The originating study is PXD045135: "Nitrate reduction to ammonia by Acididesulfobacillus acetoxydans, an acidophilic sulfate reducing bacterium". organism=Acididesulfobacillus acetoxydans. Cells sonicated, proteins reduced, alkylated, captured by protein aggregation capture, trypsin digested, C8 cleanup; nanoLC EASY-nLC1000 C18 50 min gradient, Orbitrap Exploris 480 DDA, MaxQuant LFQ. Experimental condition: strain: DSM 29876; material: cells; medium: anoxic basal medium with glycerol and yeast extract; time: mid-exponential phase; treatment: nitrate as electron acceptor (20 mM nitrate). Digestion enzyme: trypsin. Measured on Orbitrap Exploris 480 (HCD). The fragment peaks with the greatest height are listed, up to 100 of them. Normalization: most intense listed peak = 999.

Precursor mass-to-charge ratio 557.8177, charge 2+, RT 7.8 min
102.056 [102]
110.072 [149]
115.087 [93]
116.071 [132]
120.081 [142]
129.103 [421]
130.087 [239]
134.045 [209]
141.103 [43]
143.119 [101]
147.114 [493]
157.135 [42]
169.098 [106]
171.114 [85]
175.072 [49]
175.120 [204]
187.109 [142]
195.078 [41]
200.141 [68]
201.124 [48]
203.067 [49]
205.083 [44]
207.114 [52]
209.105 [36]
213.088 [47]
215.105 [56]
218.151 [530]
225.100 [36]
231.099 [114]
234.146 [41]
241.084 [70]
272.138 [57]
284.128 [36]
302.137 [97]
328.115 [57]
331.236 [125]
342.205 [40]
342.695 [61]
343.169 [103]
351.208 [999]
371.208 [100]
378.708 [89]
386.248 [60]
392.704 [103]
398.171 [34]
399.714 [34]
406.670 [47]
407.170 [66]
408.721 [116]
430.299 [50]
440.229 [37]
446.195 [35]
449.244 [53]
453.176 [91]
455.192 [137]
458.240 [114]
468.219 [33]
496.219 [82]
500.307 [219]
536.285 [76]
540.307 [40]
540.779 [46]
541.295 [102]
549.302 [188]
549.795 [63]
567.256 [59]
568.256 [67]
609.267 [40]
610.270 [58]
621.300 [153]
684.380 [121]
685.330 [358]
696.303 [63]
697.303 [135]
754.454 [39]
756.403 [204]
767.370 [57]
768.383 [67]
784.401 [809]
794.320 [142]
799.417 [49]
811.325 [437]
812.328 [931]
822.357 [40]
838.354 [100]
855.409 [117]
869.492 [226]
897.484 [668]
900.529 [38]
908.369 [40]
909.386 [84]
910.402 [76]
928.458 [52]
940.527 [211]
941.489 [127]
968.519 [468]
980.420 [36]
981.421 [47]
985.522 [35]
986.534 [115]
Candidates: {"DVERGQVLAK": "99%"}
Modified residues: none
Molecular formula: C47H83N15O16
Theoretical neutral mass: 1113.6142 Da
Error: +5.9 ppm
Protein: Elongation factor Tu (tuf, A0A8S0W6T7)
Protein positions: 292-301
Observed mass: 1113.621 Da
Order not shown by the fragments: R4-Q6
Labelled peaks: E immonium at 102.056; y1-H2O at 129.103; y1-NH3 at 130.087; y1 at 147.114; a2 at 187.109; y2-H2O at 200.141; y2-NH3 at 201.124; b2 at 215.105; y2 at 218.151; y3 at 331.236; b6^2 at 343.169; y7^2 at 386.248; b7^2 at 392.704; b8^2 at 449.244; y9^2 at 500.307; precursor-NH3^2 at 549.302; b6 at 685.330; a7 at 756.403; b7-NH3 at 767.370; b7 at 784.401; a8 at 869.492; b8 at 897.484; y8 at 900.529; a9 at 940.527; b9 at 968.519
Likely interfering peptide: DSGVHAEDPAD, 2+, precursor 556.73. Ions: y1 at 134.045; b2 at 203.067; y2 at 205.083; y3 at 302.137; b5 at 496.219; b6 at 567.256; b7 at 696.303; b8 at 811.325